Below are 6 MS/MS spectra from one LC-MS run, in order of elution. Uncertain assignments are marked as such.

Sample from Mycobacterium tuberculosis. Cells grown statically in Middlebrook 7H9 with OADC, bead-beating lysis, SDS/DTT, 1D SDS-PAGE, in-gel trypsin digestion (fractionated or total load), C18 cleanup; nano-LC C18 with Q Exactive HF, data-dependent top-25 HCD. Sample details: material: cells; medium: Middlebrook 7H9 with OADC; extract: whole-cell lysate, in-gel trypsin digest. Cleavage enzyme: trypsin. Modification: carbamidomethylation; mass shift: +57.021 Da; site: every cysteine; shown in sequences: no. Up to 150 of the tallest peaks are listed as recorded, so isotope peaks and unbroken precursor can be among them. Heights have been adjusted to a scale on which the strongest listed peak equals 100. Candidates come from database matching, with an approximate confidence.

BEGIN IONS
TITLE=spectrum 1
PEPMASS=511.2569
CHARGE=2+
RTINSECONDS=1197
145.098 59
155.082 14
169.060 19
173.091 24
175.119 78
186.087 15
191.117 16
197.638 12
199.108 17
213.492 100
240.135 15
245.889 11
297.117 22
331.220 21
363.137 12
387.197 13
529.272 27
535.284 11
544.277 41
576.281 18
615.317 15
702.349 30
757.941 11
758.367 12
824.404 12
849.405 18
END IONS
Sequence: TAFSAPGGGTR
Confidence: very high
Other possibilities: n/a
Marked peaks:
- y1, 175.119
- a2, 145.098
- y6, 544.277
- y8, 702.349
- b2, 173.091
- y9, 849.405
- y7, 615.317
- b2-H2O, 155.082

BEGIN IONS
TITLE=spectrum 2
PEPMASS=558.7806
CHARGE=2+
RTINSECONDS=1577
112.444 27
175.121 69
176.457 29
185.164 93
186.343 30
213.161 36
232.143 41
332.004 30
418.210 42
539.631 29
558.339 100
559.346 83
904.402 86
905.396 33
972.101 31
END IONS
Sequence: VLDELEGEGR
Confidence: high
Other possibilities: n/a
Marked peaks:
- a2, 185.164
- y8, 904.402
- y1, 175.121
- y4, 418.210
- y2, 232.143
- b2, 213.161

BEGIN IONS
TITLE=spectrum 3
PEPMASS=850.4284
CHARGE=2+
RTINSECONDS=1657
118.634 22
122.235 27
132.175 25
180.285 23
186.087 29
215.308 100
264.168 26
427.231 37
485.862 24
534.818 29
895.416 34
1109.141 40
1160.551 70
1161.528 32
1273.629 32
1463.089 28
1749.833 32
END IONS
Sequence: AVANAIGAHASTAEFNR
Confidence: low
Other possibilities: n/a
Marked peaks:
- y11, 1160.551
- b5, 427.231
- y8, 895.416
- y12, 1273.629

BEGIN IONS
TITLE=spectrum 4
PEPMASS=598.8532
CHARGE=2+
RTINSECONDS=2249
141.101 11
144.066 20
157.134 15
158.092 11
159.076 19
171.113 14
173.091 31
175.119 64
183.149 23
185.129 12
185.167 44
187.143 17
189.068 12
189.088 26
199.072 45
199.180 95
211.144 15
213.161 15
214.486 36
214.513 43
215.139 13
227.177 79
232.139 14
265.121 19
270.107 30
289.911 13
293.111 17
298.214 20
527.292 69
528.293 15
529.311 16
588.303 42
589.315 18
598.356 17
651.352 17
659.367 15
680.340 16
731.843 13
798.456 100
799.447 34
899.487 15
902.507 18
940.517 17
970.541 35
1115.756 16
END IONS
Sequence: LLATPTAGPSLR
Confidence: high
Other possibilities: n/a
Marked peaks:
- y8, 798.456
- a2, 199.180
- b2, 227.177
- y1, 175.119
- y10, 970.541
- b3, 298.214
- y5, 529.311
- y9, 899.487
- y1-NH3, 158.092

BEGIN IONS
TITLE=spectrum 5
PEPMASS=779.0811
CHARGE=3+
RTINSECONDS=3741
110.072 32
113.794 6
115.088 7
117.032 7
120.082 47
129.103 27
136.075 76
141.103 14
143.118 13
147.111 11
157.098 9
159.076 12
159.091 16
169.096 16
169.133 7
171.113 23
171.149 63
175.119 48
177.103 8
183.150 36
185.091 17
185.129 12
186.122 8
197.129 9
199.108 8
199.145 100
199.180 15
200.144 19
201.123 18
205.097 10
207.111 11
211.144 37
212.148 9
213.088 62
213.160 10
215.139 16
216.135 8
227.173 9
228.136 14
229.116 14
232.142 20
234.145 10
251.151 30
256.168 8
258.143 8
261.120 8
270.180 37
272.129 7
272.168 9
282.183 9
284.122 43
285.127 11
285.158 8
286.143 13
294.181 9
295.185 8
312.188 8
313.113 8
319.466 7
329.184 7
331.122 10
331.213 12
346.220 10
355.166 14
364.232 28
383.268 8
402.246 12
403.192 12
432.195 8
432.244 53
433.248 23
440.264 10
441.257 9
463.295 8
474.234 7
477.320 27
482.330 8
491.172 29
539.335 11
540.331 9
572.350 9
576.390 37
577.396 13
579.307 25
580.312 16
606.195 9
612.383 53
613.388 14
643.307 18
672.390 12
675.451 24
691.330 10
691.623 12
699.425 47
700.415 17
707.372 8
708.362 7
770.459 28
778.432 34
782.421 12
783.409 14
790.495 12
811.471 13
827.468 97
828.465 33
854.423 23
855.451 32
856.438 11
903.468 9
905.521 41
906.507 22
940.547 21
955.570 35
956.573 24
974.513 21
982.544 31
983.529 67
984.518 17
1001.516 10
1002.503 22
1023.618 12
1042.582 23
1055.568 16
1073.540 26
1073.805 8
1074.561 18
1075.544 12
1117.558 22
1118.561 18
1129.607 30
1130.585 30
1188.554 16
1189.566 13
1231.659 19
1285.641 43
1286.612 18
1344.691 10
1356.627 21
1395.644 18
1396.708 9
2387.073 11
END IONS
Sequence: HLLIVVDDPDYDLGASPLAVGR
Confidence: very high
Other possibilities: n/a
Marked peaks:
- y9, 827.468
- Y immonium, 136.075
- y6, 612.383
- y1, 175.119
- y7, 699.425
- b8, 905.521
- b5, 576.390
- y9 13C, 828.465
- H immonium, 110.072
- b2, 251.151
- b3, 364.232
- y8, 770.459
- b4, 477.320
- b6, 675.451
- y10, 940.547
- y2, 232.142
- y11, 1055.568
- int AVG, 228.136
- b14++, 783.409
- y6 13C, 613.388
- b5 13C, 577.396
- int DLG, 286.143
- y3, 331.213
- y4, 402.246
- b7, 790.495
- b3-H2O, 346.220
- int PLA, 282.183
- int LGAS, 329.184

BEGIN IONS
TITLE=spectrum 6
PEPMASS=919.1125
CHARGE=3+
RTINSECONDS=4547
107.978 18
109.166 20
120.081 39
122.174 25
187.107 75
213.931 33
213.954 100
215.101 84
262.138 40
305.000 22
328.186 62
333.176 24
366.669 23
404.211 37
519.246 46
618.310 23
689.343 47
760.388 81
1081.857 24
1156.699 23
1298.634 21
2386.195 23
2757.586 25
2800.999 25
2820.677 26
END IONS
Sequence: DVILESAITTIM(ox)DFEDSVAAVDAADK
Confidence: high
Other possibilities: n/a
Marked peaks:
- b2, 215.101
- y8, 760.388
- a2, 187.107
- b3, 328.186
- y7, 689.343
- y5, 519.246
- y2, 262.138
- F immonium, 120.081
- y4, 404.211
- y3, 333.176
- y6, 618.310